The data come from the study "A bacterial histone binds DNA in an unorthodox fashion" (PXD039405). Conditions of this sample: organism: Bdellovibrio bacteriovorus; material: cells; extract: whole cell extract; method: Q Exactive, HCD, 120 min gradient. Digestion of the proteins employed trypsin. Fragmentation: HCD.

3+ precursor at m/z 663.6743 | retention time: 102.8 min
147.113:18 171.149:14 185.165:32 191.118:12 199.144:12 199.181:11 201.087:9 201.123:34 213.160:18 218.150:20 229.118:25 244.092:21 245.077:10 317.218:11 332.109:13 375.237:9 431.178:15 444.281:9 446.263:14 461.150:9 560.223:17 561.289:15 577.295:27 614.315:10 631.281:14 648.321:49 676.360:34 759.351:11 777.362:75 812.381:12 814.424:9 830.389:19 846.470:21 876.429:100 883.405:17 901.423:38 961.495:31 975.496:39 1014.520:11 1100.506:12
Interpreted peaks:
m/z 147.113: y1 +K
m/z 218.150: y2 +A
m/z 317.218: y3 +V
m/z 446.263: y4 +E
m/z 561.289: y5 +D
m/z 648.321: y6 +S
m/z 777.362: y7 +E
m/z 876.429: y8 +V
m/z 975.496: y9 +V
m/z 213.160: b2 +LV
m/z 614.315: b6
m/z 830.389: b8 +SE
m/z 901.423: b9 +A
m/z 1014.520: b10 +L
m/z 201.123: y2-NH3
m/z 759.351: y7-H2O
m/z 812.381: b8-H2O
m/z 185.165: a2
m/z 171.149: int(VV-CO)
m/z 199.144: int(VV)
m/z 201.087: int(EA)
m/z 229.118: int(VE)
m/z 244.092: int(NE)
m/z 245.077: int(DE)
m/z 332.109: int(ESD)
m/z 431.178: int(VESD)
m/z 461.150: int(ESDE)
Best match: LVNESASEALVVESDEVAK - 99%
Modifications: none | Theoretical neutral mass: 1987.9950 Da | From protein: Uncharacterized protein (B9G79_00900, A0A1Z3NCZ7) | Order not shown by the fragments: L1-V2, N3-A6, S7-E8